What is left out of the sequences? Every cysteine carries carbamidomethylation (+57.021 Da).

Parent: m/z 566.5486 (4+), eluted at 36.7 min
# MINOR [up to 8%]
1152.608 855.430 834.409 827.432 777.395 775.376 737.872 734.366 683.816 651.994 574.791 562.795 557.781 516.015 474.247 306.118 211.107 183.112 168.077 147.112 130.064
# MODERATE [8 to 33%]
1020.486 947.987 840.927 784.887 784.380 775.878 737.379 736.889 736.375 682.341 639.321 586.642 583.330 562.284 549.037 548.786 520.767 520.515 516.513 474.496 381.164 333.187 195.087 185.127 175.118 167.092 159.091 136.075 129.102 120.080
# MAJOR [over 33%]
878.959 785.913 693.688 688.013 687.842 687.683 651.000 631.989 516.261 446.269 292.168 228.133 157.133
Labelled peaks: imm(Y) at 136.075, a2 at 157.133, imm(W) at 159.091, internal GH-28 at 167.092, y1 at 175.118, b2 at 185.127, internal GH at 195.087, y5^2+ at 292.168, y3 at 333.187, internal GHW at 381.164, y4 at 446.269, y17^4+ at 520.515, y17^4+ isotope at 520.767, y18^4+ at 548.786, y18^4+ isotope at 549.037, p-17^4+ at 562.284, y5 at 583.330, y15^3+ at 631.989, y16^3+ at 651.000, y17^3+ at 693.688, y12^2+ at 736.375, b7-17 at 775.376, b13-17^2+ at 775.878, y13-17^2+ at 777.395, b13^2+ at 784.380, b13^2+ isotope at 784.887, y13^2+ at 785.913, b14^2+ at 840.927, y14^2+ at 878.959, y10 at 1152.608
Sequence: ALQGHWVYRPEETLHLASR
Confidence: 99%
Mass error: -0.2 ppm
Matched intensity: 55%
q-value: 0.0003
From protein: Bromo domain-containing protein (pbrm-1, G5EEY5)
Position in protein: 1031-1049
Measured neutral mass: 2262.165 Da

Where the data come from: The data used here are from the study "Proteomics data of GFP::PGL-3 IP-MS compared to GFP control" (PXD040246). The sample originates from Caenorhabditis elegans. Experimental condition: material: embryos; treatment: heat stress (26 °C); extract: GFP-Trap immunoprecipitation. Enzymatic digestion was performed using trypsin. The instrument was Orbitrap Exploris 480, and the fragmentation method was HCD.